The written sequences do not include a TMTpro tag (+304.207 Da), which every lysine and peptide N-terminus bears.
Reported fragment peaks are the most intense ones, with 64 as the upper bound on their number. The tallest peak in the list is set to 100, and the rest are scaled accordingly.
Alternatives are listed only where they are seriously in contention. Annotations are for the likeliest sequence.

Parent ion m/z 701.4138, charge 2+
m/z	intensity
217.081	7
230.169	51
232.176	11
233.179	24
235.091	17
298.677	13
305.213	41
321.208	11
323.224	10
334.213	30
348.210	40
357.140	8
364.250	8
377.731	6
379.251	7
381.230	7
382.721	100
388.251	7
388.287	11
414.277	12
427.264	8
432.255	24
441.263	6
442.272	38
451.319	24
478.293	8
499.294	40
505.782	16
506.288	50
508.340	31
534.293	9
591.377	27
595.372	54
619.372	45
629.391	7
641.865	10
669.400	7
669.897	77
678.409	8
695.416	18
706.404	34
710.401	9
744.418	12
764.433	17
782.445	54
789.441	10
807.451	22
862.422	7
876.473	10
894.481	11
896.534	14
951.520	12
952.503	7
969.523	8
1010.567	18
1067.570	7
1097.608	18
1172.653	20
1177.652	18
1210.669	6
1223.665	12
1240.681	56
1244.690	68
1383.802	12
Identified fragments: y1 +K 451.319 | y2 +G 508.340 | y3 +S 595.372 | y6 +LST 896.534 | b2 +SN 506.288 | b3 +L 619.372 | b4 +S 706.404 | b5 +T 807.451 | b6 +S 894.481 | y4-18 678.409 | b5-18 789.441 | b6-18 876.473 | a1 364.250 | a2 478.293 | a3 591.377 | tag ion 305.213
Leading candidate: SNLSTSGK, 0.99
Elemental formula: C47[13C]14H106N12[15N]4O20; Theoretical neutral mass: 1400.8120 Da; Bond coverage: 6 of 7; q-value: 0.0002; Source protein: CCR4-NOT transcription complex subunit 2 (Cnot2, Q8C5L3); Position in protein: 300-307; Organism: Mus musculus; Observed mass: 1400.813 Da

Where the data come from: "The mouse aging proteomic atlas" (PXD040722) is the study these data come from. Origin (species): Mus musculus. Sample details: strain: C57BL/6J; genotype: wild type; mixed in run: ages 6, 15, 24 and 30 months. Enzyme: trypsin. Acquisition was done on Orbitrap Fusion Lumos.